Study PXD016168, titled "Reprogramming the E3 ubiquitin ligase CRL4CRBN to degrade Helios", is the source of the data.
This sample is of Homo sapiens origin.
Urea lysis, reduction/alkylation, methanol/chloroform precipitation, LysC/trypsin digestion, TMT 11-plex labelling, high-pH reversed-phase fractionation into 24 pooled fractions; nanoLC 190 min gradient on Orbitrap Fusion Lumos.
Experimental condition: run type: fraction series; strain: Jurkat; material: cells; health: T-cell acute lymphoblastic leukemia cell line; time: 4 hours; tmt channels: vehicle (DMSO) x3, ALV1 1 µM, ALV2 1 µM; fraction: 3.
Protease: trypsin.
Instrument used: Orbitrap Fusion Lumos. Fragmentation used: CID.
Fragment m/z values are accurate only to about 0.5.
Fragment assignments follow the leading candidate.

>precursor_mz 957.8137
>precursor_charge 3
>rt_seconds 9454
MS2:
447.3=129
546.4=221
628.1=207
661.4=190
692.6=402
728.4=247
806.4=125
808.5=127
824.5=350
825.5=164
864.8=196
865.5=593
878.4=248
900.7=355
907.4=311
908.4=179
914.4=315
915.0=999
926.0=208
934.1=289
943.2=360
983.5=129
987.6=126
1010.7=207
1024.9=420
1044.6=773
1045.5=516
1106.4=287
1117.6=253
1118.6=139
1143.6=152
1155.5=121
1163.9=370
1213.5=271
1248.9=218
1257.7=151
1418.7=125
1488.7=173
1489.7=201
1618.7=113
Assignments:
447.3 → y(2) +AK(+229.16)
546.4 → y(3) +V
661.4 → y(4) +D
824.5 → y(5) +Y
987.6 → y(6) +Y
1044.6 → y(7) +G
1143.6 → y(8) +V
1257.7 → y(9) +N
1488.7 → y(11) +AC(+57.02)
878.4 → y(13)^2 +HE
1155.5 → y(18)^2
806.4 → b(5)
907.4 → b(6) +T
1117.6 → b(8) +PL
628.1 → b(9)^2 +H
692.6 → b(10)^2 +E
864.8 → b(13)^2 +AC(+57.02)N
914.4 → b(14)^2 +V
943.2 → b(15)^2 +G
1024.9 → b(16)^2 +Y
1106.4 → b(17)^2 +Y
1163.9 → b(18)^2 +D
1213.5 → b(19)^2 +V
1248.9 → b(20)^2 +A
934.1 → b(15)-H2O^2
825.5 → y(5) M+1
908.4 → b(6) M+1
1045.5 → y(7) M+1
1118.6 → b(8) M+1
1489.7 → y(11) M+1
Top hit: (+229.16)-DFAGWTPLHEAC(+57.02)NVGYYDVAK(+229.16)
P(correct): 99%
Molecular formula: C126[13C]8H193N29[15N]2O37S | Error: +3.1 ppm | Protein match: Ankyrin repeat domain-containing protein 12 (ANKRD12, Q6UB98) | Protein's organism: Homo sapiens | Measured neutral mass: 2870.419 Da | Order not shown by the fragments: D1-A3, G4-W5, P7-L8, A11-C12